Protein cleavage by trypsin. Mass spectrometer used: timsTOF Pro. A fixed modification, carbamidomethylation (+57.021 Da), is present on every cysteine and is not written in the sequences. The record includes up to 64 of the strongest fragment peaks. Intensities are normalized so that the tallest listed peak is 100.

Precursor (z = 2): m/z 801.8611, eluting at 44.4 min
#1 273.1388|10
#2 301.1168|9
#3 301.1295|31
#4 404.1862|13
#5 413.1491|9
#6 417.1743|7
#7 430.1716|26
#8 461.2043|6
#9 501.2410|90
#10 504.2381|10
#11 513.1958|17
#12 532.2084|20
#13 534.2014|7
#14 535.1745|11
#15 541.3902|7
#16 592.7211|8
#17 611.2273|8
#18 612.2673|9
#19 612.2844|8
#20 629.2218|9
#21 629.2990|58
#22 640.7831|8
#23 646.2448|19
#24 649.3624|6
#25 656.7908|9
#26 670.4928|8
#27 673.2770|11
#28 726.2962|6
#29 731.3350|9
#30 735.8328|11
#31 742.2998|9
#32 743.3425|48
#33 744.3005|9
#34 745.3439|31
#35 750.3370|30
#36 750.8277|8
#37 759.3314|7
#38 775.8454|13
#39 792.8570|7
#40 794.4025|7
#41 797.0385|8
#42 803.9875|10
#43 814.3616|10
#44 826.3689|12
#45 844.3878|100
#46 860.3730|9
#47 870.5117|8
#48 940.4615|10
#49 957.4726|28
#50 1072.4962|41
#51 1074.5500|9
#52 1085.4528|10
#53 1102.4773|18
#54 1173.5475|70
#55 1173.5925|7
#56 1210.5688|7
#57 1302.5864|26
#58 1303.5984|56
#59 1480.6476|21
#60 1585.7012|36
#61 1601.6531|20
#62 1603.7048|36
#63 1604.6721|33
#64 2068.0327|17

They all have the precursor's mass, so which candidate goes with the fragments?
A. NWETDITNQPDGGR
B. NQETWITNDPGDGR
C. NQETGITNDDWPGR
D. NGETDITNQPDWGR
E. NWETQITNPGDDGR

Chosen: A (NWETDITNQPDGGR). Counting the matched b and y ions gives 15 for A, 3 for B, 0 for C, 3 for D and 5 for E.

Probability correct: 99%
Ions assigned: b2+ at 301.1295 | y4+ at 404.1862 | b3-NH3+ at 413.1491 | internal-WET at 417.1743 | b3+ at 430.1716 | y5+ at 501.2410 | y6-NH3+ at 612.2673 | b5-NH3+ at 629.2218 | y6+ at 629.2990 | b5+ at 646.2448 | a6+ at 731.3350 | y13-H2O++ at 735.8328 | b6-NH3+ at 742.2998 | y7+ at 743.3425 | b6+ at 759.3314 | parent-H2O++ at 792.8570 | y8+ at 844.3878 | b7+ at 860.3730 | y9+ at 957.4726 | y10+ at 1072.4962 | b9-NH3+ at 1085.4528 | b9+ at 1102.4773 | y11+ at 1173.5475 | y12+ at 1302.5864